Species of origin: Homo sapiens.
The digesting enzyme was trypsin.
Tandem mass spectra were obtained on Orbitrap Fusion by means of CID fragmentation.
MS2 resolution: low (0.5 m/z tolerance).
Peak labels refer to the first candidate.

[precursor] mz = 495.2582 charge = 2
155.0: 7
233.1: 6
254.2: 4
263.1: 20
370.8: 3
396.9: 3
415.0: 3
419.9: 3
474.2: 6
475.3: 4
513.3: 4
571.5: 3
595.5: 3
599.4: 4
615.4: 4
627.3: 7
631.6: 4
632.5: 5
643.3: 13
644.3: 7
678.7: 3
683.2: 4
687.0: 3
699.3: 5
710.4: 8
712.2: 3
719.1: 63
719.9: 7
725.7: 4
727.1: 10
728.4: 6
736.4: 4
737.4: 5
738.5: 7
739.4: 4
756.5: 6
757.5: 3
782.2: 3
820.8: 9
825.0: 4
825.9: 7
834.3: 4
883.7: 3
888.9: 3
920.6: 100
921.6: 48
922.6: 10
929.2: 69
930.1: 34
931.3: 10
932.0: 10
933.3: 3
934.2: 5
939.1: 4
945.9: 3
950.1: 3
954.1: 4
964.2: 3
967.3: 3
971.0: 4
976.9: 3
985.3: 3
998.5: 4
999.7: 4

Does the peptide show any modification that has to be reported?
Nope.

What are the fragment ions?
263.1  y2
736.4  y6
155.0  b2
254.2  b3
599.4  b6
727.1  b7
710.4  b7-NH3

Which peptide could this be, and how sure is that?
{"GPVPTFQPF": "90%"}

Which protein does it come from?
Negative elongation factor E (NELFE, P18615), residues 102 to 110.

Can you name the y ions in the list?
y2 and y6.

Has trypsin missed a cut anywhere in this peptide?
Missed cleavages: none.